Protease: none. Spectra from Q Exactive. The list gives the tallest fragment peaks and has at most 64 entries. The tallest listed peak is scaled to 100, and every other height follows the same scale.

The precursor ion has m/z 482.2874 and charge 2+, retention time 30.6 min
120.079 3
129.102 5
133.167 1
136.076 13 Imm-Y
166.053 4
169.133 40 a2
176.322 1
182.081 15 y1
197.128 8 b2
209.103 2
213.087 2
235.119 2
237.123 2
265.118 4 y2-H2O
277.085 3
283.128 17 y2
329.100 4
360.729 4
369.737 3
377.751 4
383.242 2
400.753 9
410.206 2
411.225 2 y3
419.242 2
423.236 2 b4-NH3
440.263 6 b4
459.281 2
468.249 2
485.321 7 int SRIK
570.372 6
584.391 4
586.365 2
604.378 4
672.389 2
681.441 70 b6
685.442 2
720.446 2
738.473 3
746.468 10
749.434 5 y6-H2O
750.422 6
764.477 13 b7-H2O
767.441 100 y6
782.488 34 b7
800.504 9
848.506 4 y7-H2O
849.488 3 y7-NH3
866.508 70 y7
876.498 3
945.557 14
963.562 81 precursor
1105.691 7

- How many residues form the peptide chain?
  It has 8 residues.

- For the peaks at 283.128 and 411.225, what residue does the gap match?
  Difference 128.097, in line with lysine (K) (residue mass 128.095).

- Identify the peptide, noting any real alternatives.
  PVSRIKTY [secure]

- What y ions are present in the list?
  y1, y2, y3, y6 and y7.

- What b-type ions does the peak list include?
  b2, b4, b6 and b7.

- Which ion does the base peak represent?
  At m/z 767.441: y6, corresponding to the last 6 residues (SRIKTY), charge 1+.